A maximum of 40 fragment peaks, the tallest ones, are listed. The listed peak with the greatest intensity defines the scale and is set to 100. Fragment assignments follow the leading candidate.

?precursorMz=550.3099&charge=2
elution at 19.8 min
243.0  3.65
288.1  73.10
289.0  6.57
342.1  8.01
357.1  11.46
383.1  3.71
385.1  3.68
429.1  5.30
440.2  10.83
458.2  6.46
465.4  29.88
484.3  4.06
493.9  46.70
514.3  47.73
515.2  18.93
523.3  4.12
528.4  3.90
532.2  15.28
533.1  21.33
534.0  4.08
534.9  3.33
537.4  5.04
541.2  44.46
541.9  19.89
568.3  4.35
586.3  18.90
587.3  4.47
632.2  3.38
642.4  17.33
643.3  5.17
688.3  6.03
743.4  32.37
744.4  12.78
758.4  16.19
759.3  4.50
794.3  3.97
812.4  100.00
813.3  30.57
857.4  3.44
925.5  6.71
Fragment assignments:
288.1 → y2 +LR
642.4 → y6
743.4 → y7 +T
357.1 → b3 +ENI
812.4 → b8
925.5 → b9 +L
440.2 → b4-18
794.3 → b8-18
541.2 → precursor-18^2+
643.3 → y6 iso1
744.4 → y7 iso1
813.3 → b8 iso1
Best candidate: ENITPSGLLR
Confidence in the match: high
Close rivals: none close
Formula: C47H82N14O16
Theoretical neutral mass: 1098.6033 Da
Precursor error: +1.7 ppm
Share of listed intensity explained: 52%
Order not fixed by the main ion series: E1-I3, P5-L8

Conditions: The sample: organism: Homo sapiens; material: blood serum; extract: polymeric IgA1 fraction. For digestion, trypsin was used. What were the spectra measured on? LTQ Orbitrap Velos. Fragments were measured at unit resolution, so match them within 0.5 m/z.